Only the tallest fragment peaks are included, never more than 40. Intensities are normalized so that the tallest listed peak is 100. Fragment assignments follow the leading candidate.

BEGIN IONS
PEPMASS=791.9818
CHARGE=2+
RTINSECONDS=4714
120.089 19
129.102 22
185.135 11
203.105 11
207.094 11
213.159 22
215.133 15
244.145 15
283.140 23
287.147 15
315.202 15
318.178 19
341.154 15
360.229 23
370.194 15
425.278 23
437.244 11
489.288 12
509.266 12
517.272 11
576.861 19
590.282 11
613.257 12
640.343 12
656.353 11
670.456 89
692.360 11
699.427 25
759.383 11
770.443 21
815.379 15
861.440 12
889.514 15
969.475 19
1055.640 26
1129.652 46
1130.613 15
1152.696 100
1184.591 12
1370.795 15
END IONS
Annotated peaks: y6 670.456, y10 1055.640, y11 1152.696, y11++ 576.861, y13 1370.795, b2 213.159, b3 360.229, y1-H2O 129.102, internal-PGQ 283.140, internal-IPLT 425.278
Best candidate: IVFAPGQSIPLTIVK
ID confidence: 90%
PTMs: none; Molecular formula: C76H127N17O19; Share of listed intensity explained: 44%; Backbone bonds with an ion: 5 of 14; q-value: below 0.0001; Neutral mass: 1581.949 Da

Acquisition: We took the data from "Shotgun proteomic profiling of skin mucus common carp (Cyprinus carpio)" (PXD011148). In terms of species, the sample is from Cyprinus carpio. Sample details: material: skin mucus; treatment: Ichthyophthirius multifiliis exposure by cohabitation; time: 1 day post-exposure; group: exposed 1 day. Protease: trypsin. The peptides were measured on TripleTOF 5600.